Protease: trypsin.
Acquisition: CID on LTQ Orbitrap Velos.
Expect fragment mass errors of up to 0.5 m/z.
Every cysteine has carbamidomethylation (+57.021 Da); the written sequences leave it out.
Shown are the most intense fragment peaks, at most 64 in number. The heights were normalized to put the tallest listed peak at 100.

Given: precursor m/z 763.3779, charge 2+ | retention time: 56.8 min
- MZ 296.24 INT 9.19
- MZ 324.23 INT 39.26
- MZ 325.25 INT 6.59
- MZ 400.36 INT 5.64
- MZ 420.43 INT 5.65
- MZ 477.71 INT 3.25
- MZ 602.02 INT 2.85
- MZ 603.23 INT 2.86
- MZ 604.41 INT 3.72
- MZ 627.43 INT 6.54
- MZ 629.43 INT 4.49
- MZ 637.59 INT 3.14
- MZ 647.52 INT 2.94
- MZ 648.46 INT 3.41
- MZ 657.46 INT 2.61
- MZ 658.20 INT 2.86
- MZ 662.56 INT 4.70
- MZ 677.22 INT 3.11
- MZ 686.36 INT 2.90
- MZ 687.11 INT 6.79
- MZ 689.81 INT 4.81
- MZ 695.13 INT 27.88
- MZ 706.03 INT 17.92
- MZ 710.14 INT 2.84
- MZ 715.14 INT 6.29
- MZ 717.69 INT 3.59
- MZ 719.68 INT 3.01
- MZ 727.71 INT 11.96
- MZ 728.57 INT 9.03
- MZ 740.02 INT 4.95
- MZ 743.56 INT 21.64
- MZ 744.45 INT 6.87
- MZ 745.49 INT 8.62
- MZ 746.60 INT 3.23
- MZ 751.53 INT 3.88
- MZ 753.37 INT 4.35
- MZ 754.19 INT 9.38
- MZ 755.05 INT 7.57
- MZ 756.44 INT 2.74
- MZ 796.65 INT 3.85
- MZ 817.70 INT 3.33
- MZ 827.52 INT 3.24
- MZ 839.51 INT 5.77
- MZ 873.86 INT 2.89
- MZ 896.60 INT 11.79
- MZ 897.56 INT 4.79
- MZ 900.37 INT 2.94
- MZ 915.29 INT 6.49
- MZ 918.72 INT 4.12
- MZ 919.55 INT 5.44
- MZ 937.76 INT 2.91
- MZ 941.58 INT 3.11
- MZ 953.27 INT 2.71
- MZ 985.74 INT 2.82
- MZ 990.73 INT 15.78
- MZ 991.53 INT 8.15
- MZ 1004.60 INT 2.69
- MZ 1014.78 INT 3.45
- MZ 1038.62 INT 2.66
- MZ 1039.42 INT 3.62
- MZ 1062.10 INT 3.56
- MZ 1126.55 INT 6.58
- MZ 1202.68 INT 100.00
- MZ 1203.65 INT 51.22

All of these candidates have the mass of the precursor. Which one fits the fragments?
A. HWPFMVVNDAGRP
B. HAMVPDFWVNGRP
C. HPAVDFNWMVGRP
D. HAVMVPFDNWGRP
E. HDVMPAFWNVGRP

Answer: A, HWPFMVVNDAGRP.

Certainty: confident
Peak labels:
m/z 296.24: a2
m/z 324.23: b2
m/z 400.36: y4
m/z 629.43: y6
m/z 695.13: y12++
m/z 706.03: b12++
m/z 754.19: precursor-H2O++
m/z 827.52: y8
m/z 897.56: b7
m/z 941.58: y9-NH3
m/z 1126.55: b9
m/z 1202.68: y11
m/z 1203.65: y11 iso1